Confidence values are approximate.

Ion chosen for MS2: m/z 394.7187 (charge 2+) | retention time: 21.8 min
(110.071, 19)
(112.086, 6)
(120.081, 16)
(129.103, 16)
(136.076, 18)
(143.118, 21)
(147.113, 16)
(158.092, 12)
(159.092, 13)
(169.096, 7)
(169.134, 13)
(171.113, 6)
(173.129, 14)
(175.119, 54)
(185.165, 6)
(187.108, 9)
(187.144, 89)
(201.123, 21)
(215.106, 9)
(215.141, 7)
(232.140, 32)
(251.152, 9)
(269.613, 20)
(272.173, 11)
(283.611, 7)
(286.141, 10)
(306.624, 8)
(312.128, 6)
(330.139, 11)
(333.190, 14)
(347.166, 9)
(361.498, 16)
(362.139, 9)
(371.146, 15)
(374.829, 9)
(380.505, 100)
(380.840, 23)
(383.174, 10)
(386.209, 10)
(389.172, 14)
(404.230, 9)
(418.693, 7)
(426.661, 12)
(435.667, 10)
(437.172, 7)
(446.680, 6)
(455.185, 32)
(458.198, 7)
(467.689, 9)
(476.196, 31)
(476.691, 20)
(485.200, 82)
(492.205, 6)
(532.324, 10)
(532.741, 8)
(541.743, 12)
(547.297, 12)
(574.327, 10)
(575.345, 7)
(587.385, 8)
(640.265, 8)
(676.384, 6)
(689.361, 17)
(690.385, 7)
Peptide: VDAVAWK
Chance of being right: 90%
Elemental formula: C37H57N9O10
Calculated monoisotopic mass: 787.4228 Da
Explained intensity: 13%
Cleavages seen: 6 of 6
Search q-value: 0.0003
Peak annotations: 129.103 -> y1-18, 147.113 -> y1, 159.092 -> W immonium, 187.108 -> a2, 215.106 -> b2, 286.141 -> b3, 333.190 -> y2, 386.209 -> prec-17(2+), 404.230 -> y3, 574.327 -> y5, 689.361 -> y6

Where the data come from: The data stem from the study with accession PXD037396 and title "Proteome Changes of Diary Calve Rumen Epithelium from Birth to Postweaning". Sample species: Bos taurus. Sample conditions: strain: Holstein; material: rumen epithelium. Protein cleavage by trypsin. Recorded with HCD fragmentation (instrument: Q Exactive HF).